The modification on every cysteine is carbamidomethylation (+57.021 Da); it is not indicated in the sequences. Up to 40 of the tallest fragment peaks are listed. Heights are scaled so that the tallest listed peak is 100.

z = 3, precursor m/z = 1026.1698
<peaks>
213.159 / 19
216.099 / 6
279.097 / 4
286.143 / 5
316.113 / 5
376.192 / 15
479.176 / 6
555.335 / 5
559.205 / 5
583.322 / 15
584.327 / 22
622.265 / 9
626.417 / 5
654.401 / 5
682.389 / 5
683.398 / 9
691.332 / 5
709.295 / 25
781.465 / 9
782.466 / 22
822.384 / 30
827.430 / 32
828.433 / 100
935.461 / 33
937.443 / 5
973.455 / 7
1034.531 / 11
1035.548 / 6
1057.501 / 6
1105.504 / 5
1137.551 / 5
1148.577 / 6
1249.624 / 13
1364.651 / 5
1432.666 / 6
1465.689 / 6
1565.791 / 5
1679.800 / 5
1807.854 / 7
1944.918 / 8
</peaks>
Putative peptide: VLYDAEISQIHQS(fo)VTDTNVILSMDNSR (75%) / VLYDAEISQIHQSVT(fo)DTNVILSMDNSR (15%)
Protein match: Keratin, type II cytoskeletal 2 epidermal (KRT2, P35908) | Precursor neutral mass: 3075.488 Da
Peak assignments for the first candidate:
<peaks>
213.159 / 19 b2
216.099 / 6 internal SQ
279.097 / 4 internal YD
286.143 / 5 ?
316.113 / 5 internal DAE
376.192 / 15 y3
479.176 / 6 internal YDAE
555.335 / 5 ?
559.205 / 5 ?
583.322 / 15 ?
584.327 / 22 ?
622.265 / 9 y5
626.417 / 5 ?
654.401 / 5 ?
682.389 / 5 ?
683.398 / 9 ?
691.332 / 5 b6
709.295 / 25 y6
781.465 / 9 ?
782.466 / 22 ?
822.384 / 30 y7
827.430 / 32 ?
828.433 / 100 ?
935.461 / 33 y8
937.443 / 5 ?
973.455 / 7 ?
1034.531 / 11 y9
1035.548 / 6 ?
1057.501 / 6 ?
1105.504 / 5 ?
1137.551 / 5 ?
1148.577 / 6 y10
1249.624 / 13 y11
1364.651 / 5 y12
1432.666 / 6 y25 2+
1465.689 / 6 y13
1565.791 / 5 ?
1679.800 / 5 y15
1807.854 / 7 y16
1944.918 / 8 y17
</peaks>

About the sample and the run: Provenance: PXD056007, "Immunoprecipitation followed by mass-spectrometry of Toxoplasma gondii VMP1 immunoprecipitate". The sample was sourced from Toxoplasma gondii RH. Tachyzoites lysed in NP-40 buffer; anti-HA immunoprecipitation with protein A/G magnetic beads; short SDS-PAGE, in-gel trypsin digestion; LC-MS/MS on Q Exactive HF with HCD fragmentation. Cleaved with trypsin. Fragmentation was carried out by HCD, with Q Exactive HF as the instrument.